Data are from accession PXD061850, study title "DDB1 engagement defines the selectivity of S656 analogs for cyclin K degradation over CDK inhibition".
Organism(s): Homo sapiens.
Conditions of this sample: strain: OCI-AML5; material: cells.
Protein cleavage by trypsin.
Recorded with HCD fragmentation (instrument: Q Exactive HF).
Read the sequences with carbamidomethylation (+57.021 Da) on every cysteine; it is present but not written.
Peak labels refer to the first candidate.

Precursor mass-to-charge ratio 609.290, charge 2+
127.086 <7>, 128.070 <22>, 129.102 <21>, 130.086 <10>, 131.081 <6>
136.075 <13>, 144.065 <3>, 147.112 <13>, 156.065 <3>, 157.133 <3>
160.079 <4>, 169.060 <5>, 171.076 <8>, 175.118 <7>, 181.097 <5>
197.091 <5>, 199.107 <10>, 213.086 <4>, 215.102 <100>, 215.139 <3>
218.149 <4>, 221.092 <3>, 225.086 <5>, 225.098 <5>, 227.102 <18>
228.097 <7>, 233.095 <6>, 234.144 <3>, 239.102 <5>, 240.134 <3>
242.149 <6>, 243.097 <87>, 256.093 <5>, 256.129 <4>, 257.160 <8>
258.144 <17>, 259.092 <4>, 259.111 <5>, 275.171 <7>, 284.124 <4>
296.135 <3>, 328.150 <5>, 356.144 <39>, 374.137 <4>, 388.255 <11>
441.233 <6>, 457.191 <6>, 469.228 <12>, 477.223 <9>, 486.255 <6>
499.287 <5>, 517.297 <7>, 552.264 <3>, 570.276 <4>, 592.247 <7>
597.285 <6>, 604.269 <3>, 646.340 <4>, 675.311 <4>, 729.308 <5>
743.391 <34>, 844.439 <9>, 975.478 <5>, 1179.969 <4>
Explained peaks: a2 (215.102), b2 (243.097), internal PEE (356.144), y6 (743.391), y1-H2O (129.102), internal PE (227.102), y2-NH3 (258.144), y1 (147.112), internal PEEL (469.228), y3 (388.255), internal TP (199.107), y1-NH3 (130.086), y7 (844.439), y2-H2O (257.160), y2 (275.171), y4 (517.297), internal LQ (242.149), internal MT (233.095), internal PEELQ (597.285), internal TPEE (457.191), y8 (975.478), b2-H2O (225.086), internal TPE (328.150), internal TP-H2O (181.097), y4-H2O (499.287), b3 (374.137), y5 (646.340), internal EE (259.092)
Best match: [+26.0157]-SEMTPEELQK
Estimated confidence: good
Alternative assignments: none in contention
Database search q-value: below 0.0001
From protein: Small nuclear ribonucleoprotein Sm D2 (SNRPD2, P62316)
Residues: 9-18
Neutral mass: 1216.565 Da
Residues whose order the peaks leave open: S1-E2